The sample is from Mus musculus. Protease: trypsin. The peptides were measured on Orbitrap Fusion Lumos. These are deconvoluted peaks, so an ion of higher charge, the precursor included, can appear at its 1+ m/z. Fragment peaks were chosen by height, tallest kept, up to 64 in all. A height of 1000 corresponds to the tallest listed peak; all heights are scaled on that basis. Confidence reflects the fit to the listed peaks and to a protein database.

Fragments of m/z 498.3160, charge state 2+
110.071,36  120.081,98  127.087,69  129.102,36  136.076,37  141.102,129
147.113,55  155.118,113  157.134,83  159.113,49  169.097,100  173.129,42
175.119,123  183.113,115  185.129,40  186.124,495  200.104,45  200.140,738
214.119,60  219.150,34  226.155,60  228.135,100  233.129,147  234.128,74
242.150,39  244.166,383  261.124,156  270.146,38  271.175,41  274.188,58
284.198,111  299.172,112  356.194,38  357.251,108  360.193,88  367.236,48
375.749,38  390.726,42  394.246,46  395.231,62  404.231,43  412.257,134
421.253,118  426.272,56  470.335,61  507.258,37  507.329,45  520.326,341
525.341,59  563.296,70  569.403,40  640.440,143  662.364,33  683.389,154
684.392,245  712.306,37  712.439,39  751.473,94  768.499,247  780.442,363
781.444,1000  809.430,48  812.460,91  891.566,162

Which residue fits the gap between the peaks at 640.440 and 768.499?
The interval measures 128.059 and matches glutamine (Q), residue mass 128.059.

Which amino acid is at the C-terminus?
K, that is, lysine.

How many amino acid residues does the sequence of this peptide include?
Length: 9 residues.

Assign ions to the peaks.
129.102,y1-H2O
147.113,y1
200.140,a2
226.155,y2-H2O
228.135,b2
244.166,y2
284.198,int AVL
299.172,int QAV
356.194,b3
357.251,y3
412.257,int IQAV
470.335,y4
569.403,y5
640.440,y6
751.473,y7-NH3
768.499,y7

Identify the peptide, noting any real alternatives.
NIQAVLLPK (confidence 99%)

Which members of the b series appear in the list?
b2 and b3.

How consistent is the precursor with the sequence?
Calculated m/z 498.3160 implies an error of -0.1 ppm.